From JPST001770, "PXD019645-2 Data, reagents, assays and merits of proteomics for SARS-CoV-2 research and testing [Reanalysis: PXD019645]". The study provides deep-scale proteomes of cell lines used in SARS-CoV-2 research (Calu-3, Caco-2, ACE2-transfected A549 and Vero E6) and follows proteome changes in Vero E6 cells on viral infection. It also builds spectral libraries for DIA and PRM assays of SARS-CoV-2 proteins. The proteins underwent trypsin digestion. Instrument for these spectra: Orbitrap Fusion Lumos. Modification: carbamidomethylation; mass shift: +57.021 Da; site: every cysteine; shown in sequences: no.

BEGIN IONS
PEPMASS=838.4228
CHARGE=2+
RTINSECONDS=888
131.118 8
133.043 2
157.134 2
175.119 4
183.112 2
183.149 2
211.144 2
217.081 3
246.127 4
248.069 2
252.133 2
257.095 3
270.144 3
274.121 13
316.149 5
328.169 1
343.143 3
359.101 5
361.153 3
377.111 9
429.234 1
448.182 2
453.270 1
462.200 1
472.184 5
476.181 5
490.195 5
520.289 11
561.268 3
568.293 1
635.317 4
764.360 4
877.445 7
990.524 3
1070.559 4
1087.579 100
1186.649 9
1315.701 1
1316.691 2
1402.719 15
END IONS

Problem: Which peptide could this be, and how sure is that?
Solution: LCSEVPILEDTLMR
Conf.: 0.99

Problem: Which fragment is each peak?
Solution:
133.043 → imm C(cam)
175.119 → y1
183.149 → int(PI-CO)
211.144 → int(PI)
217.081 → int(SE)
246.127 → a2
248.069 → int(CS)
274.121 → b2
316.149 → int(SEV)
343.143 → b3-H2O
359.101 → int(CSE-H2O)
361.153 → b3
377.111 → int(CSE)
453.270 → int(PILE)
462.200 → a4
472.184 → b4-H2O
476.181 → int(CSEV)
490.195 → b4
520.289 → y4
568.293 → int(PILED)
635.317 → y5
764.360 → y6
877.445 → y7
990.524 → y8
1070.559 → y9-NH3
1087.579 → y9
1186.649 → y10
1315.701 → y11
1402.719 → y12

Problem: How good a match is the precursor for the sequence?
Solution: The expected m/z is 838.4233, making the error -0.6 ppm.